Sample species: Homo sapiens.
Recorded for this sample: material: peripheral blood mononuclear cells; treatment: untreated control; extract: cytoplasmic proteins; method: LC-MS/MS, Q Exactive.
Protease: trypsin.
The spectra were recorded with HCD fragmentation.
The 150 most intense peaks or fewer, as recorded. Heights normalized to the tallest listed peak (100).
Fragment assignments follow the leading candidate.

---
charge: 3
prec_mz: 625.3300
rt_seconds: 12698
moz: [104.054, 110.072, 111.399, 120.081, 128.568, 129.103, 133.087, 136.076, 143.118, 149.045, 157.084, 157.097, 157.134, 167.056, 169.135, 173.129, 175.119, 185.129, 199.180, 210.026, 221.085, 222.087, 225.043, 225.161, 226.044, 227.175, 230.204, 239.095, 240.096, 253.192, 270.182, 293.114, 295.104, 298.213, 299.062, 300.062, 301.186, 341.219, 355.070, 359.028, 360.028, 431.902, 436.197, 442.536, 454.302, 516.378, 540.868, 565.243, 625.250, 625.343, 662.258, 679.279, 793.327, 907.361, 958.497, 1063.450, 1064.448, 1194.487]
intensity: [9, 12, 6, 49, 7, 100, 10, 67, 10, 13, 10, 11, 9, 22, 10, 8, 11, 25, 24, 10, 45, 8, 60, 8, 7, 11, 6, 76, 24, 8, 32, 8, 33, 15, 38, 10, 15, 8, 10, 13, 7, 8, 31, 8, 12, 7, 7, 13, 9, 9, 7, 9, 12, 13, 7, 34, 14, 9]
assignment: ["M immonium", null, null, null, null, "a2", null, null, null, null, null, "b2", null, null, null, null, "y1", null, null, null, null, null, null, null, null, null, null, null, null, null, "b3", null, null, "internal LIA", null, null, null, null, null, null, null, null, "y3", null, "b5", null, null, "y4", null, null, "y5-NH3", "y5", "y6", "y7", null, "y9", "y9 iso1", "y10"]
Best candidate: GVLIALLMGVNNNETC(+57.02)R
Reliability: 0.90
Chemical formula: C78H136N24O25S2 | Monoisotopic mass: 1872.9550 Da | Cleavages seen: 11 of 16 | Source protein: BAG family molecular chaperone regulator 5 (BAG5, Q9UL15) | Residues: 198-214 | Organism: Homo sapiens | Observed mass: 1872.968 Da | Stretches of unproven order: G1-V2, I4-A5, G9-V10, T15-C16